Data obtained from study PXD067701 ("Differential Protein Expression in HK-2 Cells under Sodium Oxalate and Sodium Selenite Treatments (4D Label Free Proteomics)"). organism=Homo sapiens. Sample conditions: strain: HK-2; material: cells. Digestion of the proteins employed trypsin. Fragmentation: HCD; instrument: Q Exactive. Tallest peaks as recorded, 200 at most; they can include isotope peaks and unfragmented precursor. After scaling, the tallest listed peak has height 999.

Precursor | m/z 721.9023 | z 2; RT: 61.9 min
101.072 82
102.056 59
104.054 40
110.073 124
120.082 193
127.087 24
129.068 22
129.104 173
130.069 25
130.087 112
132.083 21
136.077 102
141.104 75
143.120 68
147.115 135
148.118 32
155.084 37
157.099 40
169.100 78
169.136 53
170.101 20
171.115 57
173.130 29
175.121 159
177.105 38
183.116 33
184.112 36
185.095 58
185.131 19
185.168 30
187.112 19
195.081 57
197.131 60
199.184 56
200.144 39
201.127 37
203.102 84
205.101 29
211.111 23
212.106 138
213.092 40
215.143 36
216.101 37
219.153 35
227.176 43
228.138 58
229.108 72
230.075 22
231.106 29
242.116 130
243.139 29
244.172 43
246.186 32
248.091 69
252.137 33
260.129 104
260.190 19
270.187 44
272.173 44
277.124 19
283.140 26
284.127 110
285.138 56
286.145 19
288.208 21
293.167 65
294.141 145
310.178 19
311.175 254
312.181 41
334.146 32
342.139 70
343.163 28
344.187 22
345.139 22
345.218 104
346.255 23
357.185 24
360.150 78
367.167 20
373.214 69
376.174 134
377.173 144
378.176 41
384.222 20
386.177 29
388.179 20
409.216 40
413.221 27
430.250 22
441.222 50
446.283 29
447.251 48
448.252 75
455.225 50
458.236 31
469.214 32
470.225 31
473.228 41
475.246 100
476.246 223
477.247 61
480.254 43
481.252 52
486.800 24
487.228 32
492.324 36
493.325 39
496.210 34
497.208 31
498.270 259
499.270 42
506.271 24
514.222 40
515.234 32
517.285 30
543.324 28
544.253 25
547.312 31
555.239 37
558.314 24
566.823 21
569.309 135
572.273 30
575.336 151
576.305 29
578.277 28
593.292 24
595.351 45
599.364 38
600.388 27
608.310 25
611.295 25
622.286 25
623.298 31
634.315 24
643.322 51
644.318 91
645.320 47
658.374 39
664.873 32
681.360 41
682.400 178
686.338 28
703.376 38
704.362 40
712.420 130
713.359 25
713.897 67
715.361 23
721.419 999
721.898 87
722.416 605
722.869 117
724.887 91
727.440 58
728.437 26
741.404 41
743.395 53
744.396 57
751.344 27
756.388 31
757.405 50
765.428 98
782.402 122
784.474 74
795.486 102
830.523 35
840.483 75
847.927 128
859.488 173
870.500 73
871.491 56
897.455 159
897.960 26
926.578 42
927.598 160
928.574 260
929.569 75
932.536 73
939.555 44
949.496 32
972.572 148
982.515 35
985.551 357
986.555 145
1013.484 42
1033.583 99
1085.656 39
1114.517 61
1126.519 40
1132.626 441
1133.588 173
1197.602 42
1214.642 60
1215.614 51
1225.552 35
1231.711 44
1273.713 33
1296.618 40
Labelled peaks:
175.121	y_1
288.208	y_2
345.218	y_3
446.283	y_4
727.440	y_7
784.474	y_8
871.491	y_9
985.551	y_11
1132.626	y_12
566.823	y_12(2+)
1231.711	y_13
664.873	y_14(2+)
212.106	b_2
311.175	b_3
458.236	b_4
384.222	y_8-NH3(2+)
1214.642	y_13-NH3
195.081	b_2-NH3
293.167	b_3-H2O
294.141	b_3-NH3
441.222	b_4-NH3
184.112	a_2
430.250	a_4
721.898	parent(2+)
242.116	SGP internal
120.082	imm. F
312.181	b_3 isotope
728.437	y_7 isotope
986.555	y_11 isotope
Peptide call: NPVFGGSGPALTGLR
P(correct): 99%
Modifications: none | Precursor error: +15.4 ppm | Bond coverage: 11 of 14 | From protein: Ubiquitin carboxyl-terminal hydrolase 8 (USP8, P40818) | Residues: 766-780 | Observed mass: 1441.790 Da | Termini: one end was not made by the enzyme | Residues the ladder does not order: P9-L11